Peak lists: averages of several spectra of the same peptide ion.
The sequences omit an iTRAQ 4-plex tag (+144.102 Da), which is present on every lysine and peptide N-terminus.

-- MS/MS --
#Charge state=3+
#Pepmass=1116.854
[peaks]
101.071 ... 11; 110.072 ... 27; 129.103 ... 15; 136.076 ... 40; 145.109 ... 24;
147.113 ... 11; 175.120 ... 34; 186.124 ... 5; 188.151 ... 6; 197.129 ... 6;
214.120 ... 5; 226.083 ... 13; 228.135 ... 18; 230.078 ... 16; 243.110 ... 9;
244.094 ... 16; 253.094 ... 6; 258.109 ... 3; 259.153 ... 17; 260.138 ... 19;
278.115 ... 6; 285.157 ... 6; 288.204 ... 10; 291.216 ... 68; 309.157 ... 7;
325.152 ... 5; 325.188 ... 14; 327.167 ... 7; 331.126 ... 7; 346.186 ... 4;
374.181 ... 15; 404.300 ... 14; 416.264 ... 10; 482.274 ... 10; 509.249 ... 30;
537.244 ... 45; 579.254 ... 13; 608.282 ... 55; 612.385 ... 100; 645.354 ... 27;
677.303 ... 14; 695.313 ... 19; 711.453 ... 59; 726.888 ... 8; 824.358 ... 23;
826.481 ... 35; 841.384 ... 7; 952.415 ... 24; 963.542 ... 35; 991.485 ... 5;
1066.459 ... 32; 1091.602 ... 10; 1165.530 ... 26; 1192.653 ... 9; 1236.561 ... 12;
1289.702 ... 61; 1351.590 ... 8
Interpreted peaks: 175.120 = y1 +R, 288.204 = y2 +L, 416.264 = y3 +Q, 612.385 = y5 +PV, 711.453 = y6 +V, 826.481 = y7 +D, 963.542 = y8 +H, 482.274 = y8 2+, 1091.602 = y9 +Q, 1192.653 = y10 +T, 1289.702 = y11 +P, 645.354 = y11 2+, 726.888 = y12 2+ +Y, 260.138 = b1 +D, 374.181 = b2 +N, 537.244 = b3 +Y, 608.282 = b4 +A, 695.313 = b5 +S, 824.358 = b6 +E, 952.415 = b7 +Q, 1066.459 = b8 +N, 1165.530 = b9 +V, 1236.561 = b10 +A, 1351.590 = b11 +D, 677.303 = b5-H2O, 346.186 = a2, 509.249 = a3, 186.124 = internal NV-CO, 197.129 = internal VP, 214.120 = internal NV, 228.135 = internal VQ, 230.078 = internal DN, 243.110 = internal QN, 244.094 = internal DQ, 253.094 = internal HD, 258.109 = internal EQ, 278.115 = internal NY, 285.157 = internal NVA, 309.157 = internal PTQ-H2O, 325.188 = internal PVQ, 327.167 = internal PTQ, 331.126 = internal DQS, 579.254 = internal PTQHD, 101.071 = Imm-Q, 110.072 = Imm-H, 136.076 = Imm-Y, 145.109 = tag ion
Suggested sequence: DNYASEQNVADQSTDNYPTQHDVPVQLR, near certain, 99%
PTMs: only the fixed ones; Elemental formula: C138[13C]3H214N41[15N]O53; Bonds covered: 22 of 27; Order taken from the database: Q12-N16, P24-V25

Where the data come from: Source organism: Plasmodium falciparum. Fragmentation used: HCD.